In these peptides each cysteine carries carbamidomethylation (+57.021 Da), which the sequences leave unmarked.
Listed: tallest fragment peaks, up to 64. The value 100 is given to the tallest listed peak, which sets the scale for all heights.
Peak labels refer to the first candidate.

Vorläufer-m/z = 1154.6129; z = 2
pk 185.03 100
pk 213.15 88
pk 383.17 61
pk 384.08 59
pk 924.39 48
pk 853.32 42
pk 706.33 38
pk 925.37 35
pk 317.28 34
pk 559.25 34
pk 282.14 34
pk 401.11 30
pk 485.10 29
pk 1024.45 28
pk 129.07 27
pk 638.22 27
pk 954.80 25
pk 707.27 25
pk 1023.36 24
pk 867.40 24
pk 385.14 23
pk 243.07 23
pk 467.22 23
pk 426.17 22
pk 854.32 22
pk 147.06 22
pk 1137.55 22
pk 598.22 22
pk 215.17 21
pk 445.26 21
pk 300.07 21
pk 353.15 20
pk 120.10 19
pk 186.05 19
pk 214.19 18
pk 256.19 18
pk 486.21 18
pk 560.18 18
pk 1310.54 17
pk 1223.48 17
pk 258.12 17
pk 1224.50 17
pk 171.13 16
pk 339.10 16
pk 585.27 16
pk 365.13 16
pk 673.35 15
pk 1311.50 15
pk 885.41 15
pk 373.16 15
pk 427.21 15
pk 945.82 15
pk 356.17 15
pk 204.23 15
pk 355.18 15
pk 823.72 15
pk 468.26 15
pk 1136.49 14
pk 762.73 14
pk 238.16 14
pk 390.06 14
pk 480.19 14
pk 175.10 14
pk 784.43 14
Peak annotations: {"120.10": "Imm-F", "129.07": "y1-18", "147.06": "y1", "185.03": "a2", "213.15": "b2", "282.14": "b3-18", "300.07": "b3", "317.28": "y3", "373.16": "a4", "383.17": "b4-18", "401.11": "b4", "445.26": "y4", "480.19": "b5-18", "559.25": "y5", "585.27": "b6", "638.22": "b7-18", "706.33": "y6", "784.43": "b8", "853.32": "y7", "854.32": "y7+i", "867.40": "b9-18", "885.41": "b9", "924.39": "y8", "925.37": "y8+i", "1023.36": "y9", "1136.49": "y10", "1223.48": "y11", "1310.54": "y12", "1311.50": "y12+i"}
Proposed peptides: {"[Delta:H(2)C(2)]-SVSTPSAQTLSSLVAFFNQLGK": "90%"}
Mods: an acetaldehyde adduct on the N-terminus | Theoretical neutral mass: 2307.2111 Da | Precursor mass error: +0.1 ppm | Matched intensity: 56% | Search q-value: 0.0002 | Neutral mass: 2307.211 Da | Order taken from the database: S1-V2, P5-S6, A7-Q8, L20-G21

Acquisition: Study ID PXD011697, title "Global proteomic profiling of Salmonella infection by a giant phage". Organism of origin: Salmonella phage SPN3US. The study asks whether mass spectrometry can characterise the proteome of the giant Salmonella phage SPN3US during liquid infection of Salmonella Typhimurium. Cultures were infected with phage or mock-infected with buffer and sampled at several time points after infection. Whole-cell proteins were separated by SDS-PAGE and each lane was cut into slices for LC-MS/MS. Sample details: material: cells; medium: M9CA medium with glucose. enzyme=trypsin. Spectrometer: Orbitrap Fusion Lumos. The fragment scans are low resolution (about ±0.5 m/z).